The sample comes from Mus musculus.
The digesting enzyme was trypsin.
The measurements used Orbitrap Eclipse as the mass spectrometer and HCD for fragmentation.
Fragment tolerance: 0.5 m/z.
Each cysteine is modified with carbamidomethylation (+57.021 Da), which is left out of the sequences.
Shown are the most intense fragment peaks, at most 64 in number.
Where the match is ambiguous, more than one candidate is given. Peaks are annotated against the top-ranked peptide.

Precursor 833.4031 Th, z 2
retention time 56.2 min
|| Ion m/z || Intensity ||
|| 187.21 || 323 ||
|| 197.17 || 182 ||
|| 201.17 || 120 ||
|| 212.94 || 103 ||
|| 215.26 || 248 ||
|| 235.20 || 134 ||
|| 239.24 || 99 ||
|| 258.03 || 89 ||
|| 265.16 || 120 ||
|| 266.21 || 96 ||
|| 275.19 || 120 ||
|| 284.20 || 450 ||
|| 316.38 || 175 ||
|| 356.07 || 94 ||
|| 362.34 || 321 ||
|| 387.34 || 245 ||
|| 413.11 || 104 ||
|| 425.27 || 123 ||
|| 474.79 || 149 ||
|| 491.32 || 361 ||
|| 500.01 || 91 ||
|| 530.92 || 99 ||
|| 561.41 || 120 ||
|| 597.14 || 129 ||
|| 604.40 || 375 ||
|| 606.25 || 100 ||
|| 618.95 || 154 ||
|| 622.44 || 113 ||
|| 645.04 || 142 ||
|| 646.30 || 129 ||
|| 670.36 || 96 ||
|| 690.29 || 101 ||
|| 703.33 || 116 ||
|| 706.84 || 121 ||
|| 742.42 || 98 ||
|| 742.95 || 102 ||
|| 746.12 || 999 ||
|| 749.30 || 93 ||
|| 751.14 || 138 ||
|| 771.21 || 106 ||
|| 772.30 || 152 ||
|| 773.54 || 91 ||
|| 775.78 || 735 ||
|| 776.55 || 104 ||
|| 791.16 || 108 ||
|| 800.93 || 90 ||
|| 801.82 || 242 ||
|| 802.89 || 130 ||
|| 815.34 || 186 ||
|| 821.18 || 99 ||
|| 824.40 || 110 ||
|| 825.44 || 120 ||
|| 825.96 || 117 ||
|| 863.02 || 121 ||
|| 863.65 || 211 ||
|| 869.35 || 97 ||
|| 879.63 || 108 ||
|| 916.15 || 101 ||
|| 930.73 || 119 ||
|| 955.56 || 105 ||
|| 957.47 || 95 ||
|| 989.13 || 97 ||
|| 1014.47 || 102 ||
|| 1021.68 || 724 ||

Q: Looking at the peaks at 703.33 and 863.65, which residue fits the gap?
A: The two peaks differ by 160.32; this matches cysteine (C) with carbamidomethylation, residue mass 160.03.

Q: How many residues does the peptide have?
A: Its length is 15 residues.

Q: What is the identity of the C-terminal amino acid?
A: K (lysine).

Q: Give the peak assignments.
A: y2 +QK (275.19) | y3 +S (362.34) | y4 +E (491.32) | y5 +L (604.40) | y6 +V (703.33) | y7 +C (863.65) | y9 +GT (1021.68) | b2 +LT (215.26) | b2-H2O (197.17) | b3-H2O (284.20) | a2 (187.21) | a4 (387.34) | precursor-H2O^2 (824.40)

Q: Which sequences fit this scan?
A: LTSLDDGTCVLESQK
Match confidence: 99%
Also possible: none in contention

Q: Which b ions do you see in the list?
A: b2.

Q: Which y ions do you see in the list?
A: y2, y3, y4, y5, y6, y7 and y9.

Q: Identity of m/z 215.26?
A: Identity of m/z 215.26: b2 - the first 2 residues (LT), charge 1+.